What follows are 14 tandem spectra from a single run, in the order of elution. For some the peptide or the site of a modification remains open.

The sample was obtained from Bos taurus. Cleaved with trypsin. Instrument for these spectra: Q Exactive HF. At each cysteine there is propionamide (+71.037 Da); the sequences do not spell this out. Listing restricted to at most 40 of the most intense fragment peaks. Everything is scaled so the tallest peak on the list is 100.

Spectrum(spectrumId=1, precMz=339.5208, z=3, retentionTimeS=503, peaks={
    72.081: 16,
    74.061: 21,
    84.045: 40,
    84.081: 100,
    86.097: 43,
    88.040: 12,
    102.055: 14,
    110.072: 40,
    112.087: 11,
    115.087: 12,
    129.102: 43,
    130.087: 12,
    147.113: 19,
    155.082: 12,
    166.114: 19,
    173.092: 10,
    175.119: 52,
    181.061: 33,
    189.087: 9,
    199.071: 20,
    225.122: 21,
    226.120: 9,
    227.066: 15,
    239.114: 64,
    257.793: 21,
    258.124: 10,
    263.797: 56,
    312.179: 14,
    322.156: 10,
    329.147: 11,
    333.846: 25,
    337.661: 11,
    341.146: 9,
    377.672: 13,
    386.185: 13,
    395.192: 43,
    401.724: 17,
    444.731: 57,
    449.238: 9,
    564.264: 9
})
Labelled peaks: 175.119: y1 +R; 166.114: y2(2+) +R; 444.731: y7(2+); 333.846: p-17(3+); 84.045: imm E-18; 84.081: imm K-17; 86.097: imm L/I; 88.040: imm D; 102.055: imm E; 112.087: imm R-17
Leading candidate: KAEELDRR - about even

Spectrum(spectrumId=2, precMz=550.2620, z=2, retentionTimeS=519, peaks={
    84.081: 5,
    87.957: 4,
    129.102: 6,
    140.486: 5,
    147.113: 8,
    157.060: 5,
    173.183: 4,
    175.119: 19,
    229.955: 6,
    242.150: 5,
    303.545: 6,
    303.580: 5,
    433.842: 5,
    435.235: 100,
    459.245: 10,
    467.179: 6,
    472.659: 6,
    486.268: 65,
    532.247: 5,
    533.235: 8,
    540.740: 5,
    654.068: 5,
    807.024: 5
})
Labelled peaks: none
Leading candidate: no confident match

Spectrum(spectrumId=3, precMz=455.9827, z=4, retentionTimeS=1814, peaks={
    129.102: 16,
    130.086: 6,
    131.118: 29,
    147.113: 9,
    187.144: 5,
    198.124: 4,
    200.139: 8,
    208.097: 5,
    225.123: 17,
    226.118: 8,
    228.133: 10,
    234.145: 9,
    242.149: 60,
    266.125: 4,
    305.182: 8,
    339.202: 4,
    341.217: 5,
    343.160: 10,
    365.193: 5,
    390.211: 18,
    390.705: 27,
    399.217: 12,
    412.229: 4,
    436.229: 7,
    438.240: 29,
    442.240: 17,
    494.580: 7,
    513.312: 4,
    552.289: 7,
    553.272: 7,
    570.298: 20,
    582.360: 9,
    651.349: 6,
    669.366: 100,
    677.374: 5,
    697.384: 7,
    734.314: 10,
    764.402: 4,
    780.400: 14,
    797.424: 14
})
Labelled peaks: none
Leading candidate: no confident match

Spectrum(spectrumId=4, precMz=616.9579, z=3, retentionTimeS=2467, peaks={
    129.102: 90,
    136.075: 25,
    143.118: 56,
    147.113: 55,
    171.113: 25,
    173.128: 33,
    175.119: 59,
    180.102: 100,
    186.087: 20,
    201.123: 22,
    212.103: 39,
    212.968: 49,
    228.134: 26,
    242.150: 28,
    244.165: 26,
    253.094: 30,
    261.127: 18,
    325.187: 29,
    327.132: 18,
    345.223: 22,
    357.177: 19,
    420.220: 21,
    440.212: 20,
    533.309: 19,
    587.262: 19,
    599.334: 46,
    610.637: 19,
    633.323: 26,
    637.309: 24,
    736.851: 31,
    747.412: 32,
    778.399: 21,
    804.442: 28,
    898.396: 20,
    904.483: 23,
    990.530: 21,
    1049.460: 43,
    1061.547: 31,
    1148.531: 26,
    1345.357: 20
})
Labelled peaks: none
Leading candidate: unassigned

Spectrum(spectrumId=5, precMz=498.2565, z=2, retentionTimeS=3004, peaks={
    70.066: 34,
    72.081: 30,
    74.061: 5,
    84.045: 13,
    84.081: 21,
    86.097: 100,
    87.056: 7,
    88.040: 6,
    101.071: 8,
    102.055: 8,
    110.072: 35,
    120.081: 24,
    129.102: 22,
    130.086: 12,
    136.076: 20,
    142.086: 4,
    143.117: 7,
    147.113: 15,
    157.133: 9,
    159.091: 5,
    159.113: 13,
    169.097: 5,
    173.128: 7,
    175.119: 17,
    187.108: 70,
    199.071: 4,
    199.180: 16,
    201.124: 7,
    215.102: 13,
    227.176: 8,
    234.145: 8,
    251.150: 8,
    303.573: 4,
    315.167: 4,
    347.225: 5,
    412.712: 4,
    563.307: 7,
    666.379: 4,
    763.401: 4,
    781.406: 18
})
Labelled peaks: 147.113: y1 +K; 234.145: y2 +S; 347.225: y3 +L; 666.379: y6 +TAF; 781.406: y7 +D; 215.102: b2 +DV; 129.102: y1-18; 130.086: y1-17; 763.401: y7-18; 88.040: a1; 187.108: a2; 173.128: int. LS-28; 201.124: int. LS; 72.081: imm V; 74.061: imm T; 84.081: imm K-17; 86.097: imm L/I; 120.081: imm F
Leading candidate: DVDTAFLSK - highly likely
Order taken from the database: D1-V2, T4-F6

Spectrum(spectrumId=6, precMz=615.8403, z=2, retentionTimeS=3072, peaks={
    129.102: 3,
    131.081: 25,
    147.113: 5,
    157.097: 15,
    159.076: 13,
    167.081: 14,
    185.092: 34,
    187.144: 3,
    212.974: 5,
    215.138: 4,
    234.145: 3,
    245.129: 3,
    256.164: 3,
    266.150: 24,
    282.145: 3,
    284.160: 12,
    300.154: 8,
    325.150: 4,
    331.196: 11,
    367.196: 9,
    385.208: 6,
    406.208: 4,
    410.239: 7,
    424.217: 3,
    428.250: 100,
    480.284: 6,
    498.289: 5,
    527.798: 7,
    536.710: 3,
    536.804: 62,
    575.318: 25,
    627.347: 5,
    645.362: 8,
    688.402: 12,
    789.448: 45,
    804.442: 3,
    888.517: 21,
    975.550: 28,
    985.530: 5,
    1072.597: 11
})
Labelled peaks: 147.113: y1 +K; 888.517: y8; 975.550: y9 +S; 1072.597: y10 +P; 536.804: y10(2+); 159.076: b2 +SA; 129.102: y1-18; 645.362: y6-18; 527.798: y10-18(2+); 325.150: b4-18; 131.081: a2; 266.150: int. PVS-18; 284.160: int. PVS; 410.239: int. PSKP
Leading candidate: SAPSKPVSKSDK - more likely than not

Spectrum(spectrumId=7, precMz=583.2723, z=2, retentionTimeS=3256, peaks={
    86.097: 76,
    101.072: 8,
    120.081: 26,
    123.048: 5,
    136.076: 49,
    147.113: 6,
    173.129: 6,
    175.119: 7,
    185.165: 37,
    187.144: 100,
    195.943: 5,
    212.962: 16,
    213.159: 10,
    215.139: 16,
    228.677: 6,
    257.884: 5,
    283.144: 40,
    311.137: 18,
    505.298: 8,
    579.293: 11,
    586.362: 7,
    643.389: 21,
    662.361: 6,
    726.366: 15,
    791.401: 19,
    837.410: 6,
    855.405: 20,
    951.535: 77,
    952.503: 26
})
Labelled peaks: 175.119: y1 +R; 579.293: y5; 726.366: y6 +F; 855.405: y7 +E; 311.137: b2 +YF; 662.361: y6-64; 791.401: y7-64; 283.144: a2; 120.081: imm F; 136.076: imm Y
Leading candidate: YFEFTVM(+15.99)GR - more likely than not

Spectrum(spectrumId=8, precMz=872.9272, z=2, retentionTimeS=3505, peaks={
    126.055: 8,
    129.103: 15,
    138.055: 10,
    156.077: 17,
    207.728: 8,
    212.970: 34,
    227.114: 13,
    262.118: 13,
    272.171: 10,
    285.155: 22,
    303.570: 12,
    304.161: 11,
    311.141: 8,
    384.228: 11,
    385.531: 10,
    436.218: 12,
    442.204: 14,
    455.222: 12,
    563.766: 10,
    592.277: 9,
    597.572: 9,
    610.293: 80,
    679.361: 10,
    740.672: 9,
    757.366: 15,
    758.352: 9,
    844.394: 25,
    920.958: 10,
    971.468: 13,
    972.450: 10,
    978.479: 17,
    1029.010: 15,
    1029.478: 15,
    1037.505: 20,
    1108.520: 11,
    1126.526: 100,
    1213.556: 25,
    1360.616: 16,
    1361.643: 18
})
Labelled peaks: none
Leading candidate: no confident match

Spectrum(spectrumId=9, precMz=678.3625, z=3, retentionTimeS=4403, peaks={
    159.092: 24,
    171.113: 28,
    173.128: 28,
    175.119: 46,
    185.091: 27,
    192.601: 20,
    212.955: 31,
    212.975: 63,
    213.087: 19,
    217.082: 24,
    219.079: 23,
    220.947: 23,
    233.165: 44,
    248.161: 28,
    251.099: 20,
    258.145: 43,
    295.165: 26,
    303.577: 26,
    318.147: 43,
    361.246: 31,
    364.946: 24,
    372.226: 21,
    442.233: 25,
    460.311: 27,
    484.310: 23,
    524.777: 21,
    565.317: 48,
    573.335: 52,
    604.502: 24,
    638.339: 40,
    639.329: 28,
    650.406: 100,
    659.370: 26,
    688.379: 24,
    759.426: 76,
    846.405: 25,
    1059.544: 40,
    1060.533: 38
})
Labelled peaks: none
Leading candidate: unassigned

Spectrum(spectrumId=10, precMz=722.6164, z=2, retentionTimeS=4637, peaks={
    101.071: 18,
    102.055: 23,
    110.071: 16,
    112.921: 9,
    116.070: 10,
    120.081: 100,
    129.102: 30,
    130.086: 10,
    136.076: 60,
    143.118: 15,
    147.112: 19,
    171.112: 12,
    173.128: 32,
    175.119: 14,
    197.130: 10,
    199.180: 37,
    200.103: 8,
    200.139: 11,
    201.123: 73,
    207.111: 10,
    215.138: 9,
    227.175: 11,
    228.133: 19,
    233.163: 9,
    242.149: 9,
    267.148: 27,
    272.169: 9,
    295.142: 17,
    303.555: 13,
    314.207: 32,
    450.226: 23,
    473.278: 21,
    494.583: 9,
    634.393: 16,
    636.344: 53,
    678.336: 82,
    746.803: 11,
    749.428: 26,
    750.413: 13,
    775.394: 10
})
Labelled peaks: none
Leading candidate: none found

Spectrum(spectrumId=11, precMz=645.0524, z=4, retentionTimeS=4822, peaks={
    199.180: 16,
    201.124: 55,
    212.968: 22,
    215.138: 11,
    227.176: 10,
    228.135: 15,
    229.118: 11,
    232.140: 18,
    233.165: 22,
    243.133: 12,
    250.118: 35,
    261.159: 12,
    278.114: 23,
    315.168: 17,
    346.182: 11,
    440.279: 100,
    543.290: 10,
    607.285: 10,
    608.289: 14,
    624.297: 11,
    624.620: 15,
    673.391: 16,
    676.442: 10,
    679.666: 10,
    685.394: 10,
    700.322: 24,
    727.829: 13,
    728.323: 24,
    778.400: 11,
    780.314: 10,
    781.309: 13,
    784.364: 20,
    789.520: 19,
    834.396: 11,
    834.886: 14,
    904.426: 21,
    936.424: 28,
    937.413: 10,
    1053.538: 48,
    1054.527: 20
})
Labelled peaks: none
Leading candidate: unidentified

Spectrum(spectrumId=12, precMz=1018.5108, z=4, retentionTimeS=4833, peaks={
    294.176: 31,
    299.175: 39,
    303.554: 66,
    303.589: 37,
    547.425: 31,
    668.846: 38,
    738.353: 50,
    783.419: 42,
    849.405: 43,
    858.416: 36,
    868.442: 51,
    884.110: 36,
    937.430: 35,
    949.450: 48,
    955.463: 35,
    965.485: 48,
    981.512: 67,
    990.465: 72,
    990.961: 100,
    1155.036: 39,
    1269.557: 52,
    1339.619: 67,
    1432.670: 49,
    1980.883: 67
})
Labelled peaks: none
Leading candidate: unknown

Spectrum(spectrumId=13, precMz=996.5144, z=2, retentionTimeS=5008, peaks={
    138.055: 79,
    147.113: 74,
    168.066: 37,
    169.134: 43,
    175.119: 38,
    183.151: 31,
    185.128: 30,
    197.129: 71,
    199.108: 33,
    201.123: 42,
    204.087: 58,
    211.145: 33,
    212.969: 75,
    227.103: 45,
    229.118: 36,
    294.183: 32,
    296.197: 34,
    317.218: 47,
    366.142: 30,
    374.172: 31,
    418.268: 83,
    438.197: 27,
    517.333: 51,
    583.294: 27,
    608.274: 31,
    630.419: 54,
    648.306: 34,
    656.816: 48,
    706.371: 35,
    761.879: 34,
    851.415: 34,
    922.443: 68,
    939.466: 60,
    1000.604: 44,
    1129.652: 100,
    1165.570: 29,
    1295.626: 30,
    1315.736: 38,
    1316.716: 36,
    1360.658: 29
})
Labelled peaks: none
Leading candidate: not identified
Seems to contain ions of: QFAAIHAEAPEFVEMSVEQEILVTGIK/3 at m/z 996.17, with 147.113: y1; 317.218: y3; 418.268: y4; 517.333: y5; 630.419: y6; 939.466: b9; 1000.604: y9; 1129.652: y10; 1165.570: b11

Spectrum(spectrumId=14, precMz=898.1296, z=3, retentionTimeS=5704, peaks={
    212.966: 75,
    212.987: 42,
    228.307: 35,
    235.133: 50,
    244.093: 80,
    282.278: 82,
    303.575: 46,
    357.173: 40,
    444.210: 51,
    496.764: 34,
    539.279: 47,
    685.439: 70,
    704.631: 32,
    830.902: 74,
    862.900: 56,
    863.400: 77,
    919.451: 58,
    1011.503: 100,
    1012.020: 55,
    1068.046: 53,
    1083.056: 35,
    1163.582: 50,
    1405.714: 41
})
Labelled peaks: none
Leading candidate: no reliable match